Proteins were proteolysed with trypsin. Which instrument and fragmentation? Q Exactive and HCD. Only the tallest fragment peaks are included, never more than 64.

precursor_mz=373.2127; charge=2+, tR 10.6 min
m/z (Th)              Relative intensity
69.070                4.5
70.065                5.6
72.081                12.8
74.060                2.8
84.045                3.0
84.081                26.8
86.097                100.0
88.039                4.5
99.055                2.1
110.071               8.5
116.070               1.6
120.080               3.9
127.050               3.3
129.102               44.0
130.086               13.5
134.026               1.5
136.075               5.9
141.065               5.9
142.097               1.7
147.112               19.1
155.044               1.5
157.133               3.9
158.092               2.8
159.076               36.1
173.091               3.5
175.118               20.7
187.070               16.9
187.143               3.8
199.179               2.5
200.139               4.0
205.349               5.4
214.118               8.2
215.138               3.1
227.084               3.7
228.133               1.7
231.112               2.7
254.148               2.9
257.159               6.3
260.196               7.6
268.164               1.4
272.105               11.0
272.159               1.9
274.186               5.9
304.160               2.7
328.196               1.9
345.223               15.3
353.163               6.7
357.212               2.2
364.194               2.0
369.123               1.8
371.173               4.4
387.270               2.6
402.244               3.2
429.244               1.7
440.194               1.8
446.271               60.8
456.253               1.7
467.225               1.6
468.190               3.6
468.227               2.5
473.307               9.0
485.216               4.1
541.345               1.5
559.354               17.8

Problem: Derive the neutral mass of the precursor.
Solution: Evaluating 2 × (m/z − 1.00728) gives 744.411 Da.

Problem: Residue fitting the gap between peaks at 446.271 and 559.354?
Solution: It works out to 113.083, which fits leucine or isoleucine (L/I) (residue mass 113.084).

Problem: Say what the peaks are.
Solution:
imm(V) 72.08
imm(T) 74.06
imm(L/I) 86.10
a1 88.04
y1-NH3 158.09
a2 159.08
TA internal 173.09
y1 175.12
b2 187.07
IT-CO internal 187.14
IT internal 215.14
y2-NH3 257.16
a3 272.16
y2 274.19
y3-NH3 328.20
y3 345.22
AITA internal 357.21
y4-NH3 429.24
y4 446.27
y5-H2O 541.35
y5 559.35

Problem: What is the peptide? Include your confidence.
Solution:
  DAITAVR: high

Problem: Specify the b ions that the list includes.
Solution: b2.

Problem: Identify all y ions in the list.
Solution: y1, y2, y3, y4 and y5.